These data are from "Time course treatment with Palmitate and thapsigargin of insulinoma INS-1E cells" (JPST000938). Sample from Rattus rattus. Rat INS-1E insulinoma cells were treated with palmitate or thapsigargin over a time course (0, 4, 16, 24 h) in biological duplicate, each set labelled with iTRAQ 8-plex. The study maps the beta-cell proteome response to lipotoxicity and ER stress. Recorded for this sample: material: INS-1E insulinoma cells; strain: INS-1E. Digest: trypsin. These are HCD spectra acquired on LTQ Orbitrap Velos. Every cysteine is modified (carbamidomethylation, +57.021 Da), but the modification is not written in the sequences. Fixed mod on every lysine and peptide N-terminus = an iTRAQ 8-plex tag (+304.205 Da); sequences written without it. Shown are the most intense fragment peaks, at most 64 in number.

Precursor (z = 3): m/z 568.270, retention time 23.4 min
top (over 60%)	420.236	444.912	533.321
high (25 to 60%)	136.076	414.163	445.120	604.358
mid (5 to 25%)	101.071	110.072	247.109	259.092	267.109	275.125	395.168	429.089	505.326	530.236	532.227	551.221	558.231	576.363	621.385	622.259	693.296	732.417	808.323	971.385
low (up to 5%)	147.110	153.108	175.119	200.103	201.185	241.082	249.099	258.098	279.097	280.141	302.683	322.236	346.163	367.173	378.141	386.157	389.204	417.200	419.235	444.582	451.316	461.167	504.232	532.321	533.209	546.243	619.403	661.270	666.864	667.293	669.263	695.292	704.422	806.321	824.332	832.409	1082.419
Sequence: DLAQYDAAHHEE (confidence 99%)
Modifications: only the fixed ones | Calculated mass: 1701.7901 Da | Matched intensity: 65% | Bonds covered: 9 of 11 | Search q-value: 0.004 | Precursor neutral mass: 1701.788 Da
Matched peaks: y3 +HEE 414.163 | y4 +H 551.221 | y5 +A 622.259 | y6 +A 693.296 | y7 +D 808.323 | y8 +Y 971.385 | b1 +D 420.236 | b2 +L 533.321 | b3 +A 604.358 | b4 +Q 732.417 | y2-H2O 259.092 | y4-H2O 533.209 | y4-H2O++ 267.109 | y9-NH3 1082.419 | a2 505.326 | a3 576.363 | a4 704.422 | internal AQ 200.103 | internal HH 275.125 | internal YD 279.097 | internal AAH 280.141 | internal AHH 346.163 | internal DAAH 395.168 | internal AAHH 417.200 | immonium Q 101.071 | immonium H 110.072 | immonium Y 136.076